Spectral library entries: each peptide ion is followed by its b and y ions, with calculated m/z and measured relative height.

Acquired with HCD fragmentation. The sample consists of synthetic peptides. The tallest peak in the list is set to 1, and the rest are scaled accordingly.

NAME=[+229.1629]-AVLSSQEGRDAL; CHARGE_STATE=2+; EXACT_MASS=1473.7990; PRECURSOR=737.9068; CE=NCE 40
x=132.102 y=0.06 = y1, x=203.139 y=0.05 = y2, x=301.207 y=1.00 = b1, x=318.166 y=0.01 = y3, x=400.276 y=0.80 = b2, x=474.267 y=0.04 = y4,
x=513.360 y=0.50 = b3, x=531.289 y=0.45 = y5, x=579.327 y=0.15 = b9^2+, x=600.392 y=0.39 = b4, x=636.841 y=0.34 = b10^2+, x=660.331 y=0.07 = y6,
x=672.359 y=0.06 = b11^2+, x=687.424 y=0.24 = b5, x=815.482 y=0.24 = b6, x=875.422 y=0.17 = y8, x=944.525 y=0.20 = b7, x=962.454 y=0.40 = y9,
x=1001.547 y=0.09 = b8, x=1075.538 y=0.36 = y10, x=1174.606 y=0.27 = y11

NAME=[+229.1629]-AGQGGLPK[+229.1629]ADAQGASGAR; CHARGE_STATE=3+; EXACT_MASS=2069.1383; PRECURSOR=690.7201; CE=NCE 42
x=175.119 y=0.50 = y1, x=246.156 y=0.03 = y2, x=301.207 y=0.33 = b1, x=303.178 y=0.08 = y3, x=358.229 y=0.20 = b2, x=390.210 y=0.08 = y4,
x=461.247 y=0.06 = y5, x=486.287 y=0.20 = b3, x=518.268 y=0.15 = y6, x=543.309 y=0.12 = b4, x=584.366 y=0.15 = b8^2+, x=600.330 y=0.57 = b5,
x=619.885 y=0.08 = b9^2+, x=630.847 y=0.02 = y11^2+, x=646.327 y=0.07 = y7, x=677.398 y=0.51 = b10^2+, x=679.373 y=0.41 = y12^2+, x=712.917 y=0.08 = b11^2+,
x=713.414 y=0.44 = b6, x=717.364 y=1.00 = y8, x=735.915 y=0.02 = y13^2+, x=764.426 y=0.03 = y14^2+, x=776.946 y=0.07 = b12^2+, x=792.936 y=0.05 = y15^2+,
x=805.457 y=0.10 = b13^2+, x=810.467 y=0.01 = b7, x=832.391 y=0.11 = y9, x=840.975 y=0.04 = b14^2+, x=856.966 y=0.02 = y16^2+, x=884.491 y=0.02 = b15^2+,
x=885.476 y=0.09 = y17^2+, x=903.428 y=0.13 = y10, x=913.002 y=0.04 = b16^2+, x=948.521 y=0.09 = b17^2+, x=1260.686 y=0.02 = y11, x=1357.739 y=0.08 = y12

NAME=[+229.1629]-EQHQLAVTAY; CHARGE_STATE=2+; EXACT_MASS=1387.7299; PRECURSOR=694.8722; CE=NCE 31
x=182.081 y=0.06 = y1, x=253.118 y=0.04 = y2, x=354.166 y=0.02 = y3, x=359.213 y=0.03 = b1, x=433.240 y=0.70 = b5^2+, x=468.759 y=1.00 = b6^2+,
x=487.271 y=0.05 = b2, x=518.293 y=0.17 = b7^2+, x=568.817 y=0.06 = b8^2+, x=604.335 y=0.04 = b9^2+, x=624.330 y=0.24 = b3, x=752.389 y=0.14 = b4,
x=865.473 y=0.12 = b5, x=936.510 y=0.16 = b6, x=1035.578 y=0.08 = b7

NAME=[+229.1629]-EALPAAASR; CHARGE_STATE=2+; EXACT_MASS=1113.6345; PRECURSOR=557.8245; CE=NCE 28
x=175.119 y=0.65 = y1, x=262.151 y=0.06 = y2, x=359.213 y=0.52 = b1, x=430.250 y=0.29 = b2, x=543.334 y=1.00 = b3, x=572.315 y=0.79 = y6,
x=685.399 y=0.21 = y7, x=711.424 y=0.22 = b5, x=756.436 y=0.39 = y8, x=782.461 y=0.26 = b6, x=853.498 y=0.31 = b7, x=940.530 y=0.20 = b8

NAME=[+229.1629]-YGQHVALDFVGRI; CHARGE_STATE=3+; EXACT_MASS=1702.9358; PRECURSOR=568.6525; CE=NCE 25
x=132.102 y=0.01 = y1, x=345.224 y=0.05 = y3, x=358.190 y=1.00 = b4^2+, x=407.724 y=0.85 = b5^2+, x=443.243 y=0.60 = b6^2+, x=495.293 y=0.02 = y9^2+,
x=499.785 y=0.21 = b7^2+, x=557.298 y=0.27 = b8^2+, x=563.822 y=0.05 = y10^2+, x=578.314 y=0.19 = b3, x=591.361 y=0.17 = y5, x=630.832 y=0.07 = b9^2+,
x=680.367 y=0.02 = b10^2+, x=706.388 y=0.29 = y6, x=715.372 y=0.19 = b4, x=819.472 y=0.25 = y7, x=890.509 y=0.60 = y8, x=989.578 y=0.07 = y9

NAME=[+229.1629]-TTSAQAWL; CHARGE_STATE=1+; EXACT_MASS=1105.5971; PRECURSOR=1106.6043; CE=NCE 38
x=318.181 y=0.03 = y2, x=331.218 y=0.36 = b1, x=432.266 y=0.32 = b2, x=519.298 y=0.64 = b3, x=590.335 y=0.62 = b4, x=718.393 y=1.00 = b5,
x=789.430 y=0.33 = b6, x=975.510 y=0.04 = b7

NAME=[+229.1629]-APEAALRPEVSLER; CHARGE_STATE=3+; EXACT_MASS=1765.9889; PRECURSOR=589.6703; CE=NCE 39
x=175.119 y=1.00 = y1, x=301.207 y=0.60 = b1, x=304.162 y=0.03 = y2, x=398.260 y=0.01 = b2, x=415.224 y=0.09 = y7^2+, x=417.246 y=0.02 = y3,
x=469.785 y=0.24 = b7^2+, x=493.275 y=0.02 = y8^2+, x=504.278 y=0.08 = y4, x=527.303 y=0.27 = b3, x=549.817 y=0.02 = y9^2+, x=582.832 y=0.17 = b9^2+,
x=585.336 y=0.03 = y10^2+, x=598.340 y=0.27 = b4, x=603.346 y=0.19 = y5, x=620.854 y=0.28 = y11^2+, x=632.367 y=0.07 = b10^2+, x=669.377 y=0.28 = b5,
x=675.883 y=0.21 = b11^2+, x=685.375 y=0.02 = y12^2+, x=732.425 y=0.12 = b12^2+, x=733.902 y=0.27 = y13^2+, x=782.461 y=0.06 = b6, x=796.946 y=0.17 = b13^2+,
x=829.441 y=0.42 = y7

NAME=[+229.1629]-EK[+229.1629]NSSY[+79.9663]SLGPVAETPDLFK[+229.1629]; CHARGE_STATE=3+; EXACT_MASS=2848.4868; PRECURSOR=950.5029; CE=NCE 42
x=358.739 y=0.07 = b2^2+, x=359.213 y=0.16 = b1, x=376.276 y=1.00 = y1, x=415.760 y=0.11 = b3^2+, x=424.758 y=0.08 = y5^2+, x=459.276 y=0.20 = b4^2+,
x=502.792 y=0.37 = b5^2+, x=523.344 y=0.70 = y2, x=575.321 y=0.08 = y8^2+, x=624.307 y=0.25 = b6^2+, x=636.428 y=0.74 = y3, x=667.823 y=0.51 = b7^2+,
x=673.382 y=0.04 = y10^2+, x=716.471 y=0.10 = b2, x=724.365 y=0.18 = b8^2+, x=751.455 y=0.21 = y4, x=752.876 y=0.57 = b9^2+, x=801.402 y=0.08 = b10^2+,
x=830.514 y=0.13 = b3, x=848.508 y=0.80 = y5, x=850.937 y=0.08 = b11^2+, x=917.546 y=0.06 = b4, x=949.556 y=0.17 = y6, x=1004.578 y=0.07 = b5,
x=1078.598 y=0.07 = y7, x=1149.635 y=0.16 = y8, x=1334.639 y=0.03 = b7, x=1345.756 y=0.04 = y10, x=1402.778 y=0.03 = y11, x=1504.745 y=0.06 = b9

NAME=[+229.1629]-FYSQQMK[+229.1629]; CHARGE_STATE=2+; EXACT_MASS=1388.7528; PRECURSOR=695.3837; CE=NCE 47
x=376.276 y=0.44 = y1, x=377.239 y=1.00 = b1, x=507.316 y=0.21 = y2, x=540.302 y=0.30 = b2, x=627.334 y=0.20 = b3, x=635.375 y=0.07 = y3,
x=755.393 y=0.10 = b4, x=850.465 y=0.04 = y5, x=883.451 y=0.05 = b5, x=1013.529 y=0.03 = y6, x=1014.492 y=0.01 = b6

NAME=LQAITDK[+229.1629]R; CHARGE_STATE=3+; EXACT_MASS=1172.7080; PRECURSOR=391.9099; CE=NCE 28
x=175.119 y=0.17 = y1, x=242.150 y=0.09 = b2, x=266.692 y=0.73 = y2^2+, x=313.187 y=0.03 = b3, x=324.206 y=0.04 = y3^2+, x=374.729 y=0.08 = y4^2+,
x=431.271 y=0.13 = y5^2+, x=466.790 y=1.00 = y6^2+, x=530.819 y=0.39 = y7^2+, x=532.377 y=0.02 = y2, x=748.451 y=0.01 = y4

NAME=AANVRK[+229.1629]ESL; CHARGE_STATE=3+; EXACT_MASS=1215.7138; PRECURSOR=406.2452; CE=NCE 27
x=132.102 y=0.03 = y1, x=143.081 y=0.09 = b2, x=219.134 y=0.02 = y2, x=257.124 y=0.01 = b3, x=431.271 y=0.05 = y5^2+, x=480.806 y=0.12 = y6^2+,
x=499.801 y=0.05 = b7^2+, x=537.827 y=1.00 = y7^2+, x=543.317 y=0.13 = b8^2+, x=573.346 y=0.54 = y8^2+

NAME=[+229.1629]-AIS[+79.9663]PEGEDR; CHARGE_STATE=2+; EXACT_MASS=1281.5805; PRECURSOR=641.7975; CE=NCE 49
x=175.119 y=1.00 = y1, x=290.146 y=0.39 = y2, x=301.207 y=0.83 = b1, x=414.291 y=0.24 = b2, x=419.188 y=0.03 = y3, x=476.210 y=0.30 = y4,
x=605.253 y=0.03 = y5, x=702.305 y=0.14 = y6

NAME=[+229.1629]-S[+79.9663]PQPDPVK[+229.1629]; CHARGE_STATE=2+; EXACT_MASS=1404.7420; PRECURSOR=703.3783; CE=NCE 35
x=376.276 y=0.23 = y1, x=392.742 y=0.01 = y5^2+, x=397.169 y=0.41 = b1, x=475.344 y=0.02 = y2, x=572.397 y=1.00 = y3, x=622.280 y=0.11 = b3,
x=687.424 y=0.02 = y4, x=784.477 y=0.26 = y5, x=834.360 y=0.15 = b5, x=912.535 y=0.01 = y6, x=1009.588 y=0.18 = y7, x=1030.481 y=0.02 = b7

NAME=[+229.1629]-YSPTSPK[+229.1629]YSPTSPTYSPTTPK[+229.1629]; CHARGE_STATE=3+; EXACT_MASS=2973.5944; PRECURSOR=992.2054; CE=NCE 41
x=376.276 y=0.20 = y1, x=393.234 y=0.31 = b1, x=473.328 y=1.00 = y2, x=480.266 y=0.26 = b2, x=574.376 y=0.16 = y3, x=610.358 y=0.16 = b7^2+,
x=675.424 y=0.05 = y4, x=678.366 y=0.11 = b4, x=691.890 y=0.14 = b8^2+, x=735.406 y=0.13 = b9^2+, x=765.398 y=0.14 = b5, x=772.477 y=0.27 = y5,
x=834.456 y=0.07 = b11^2+, x=859.509 y=0.11 = y6, x=877.972 y=0.07 = b12^2+, x=977.022 y=0.02 = b14^2+, x=1022.572 y=0.03 = y7, x=1220.672 y=0.04 = y9,
x=1469.804 y=0.02 = b9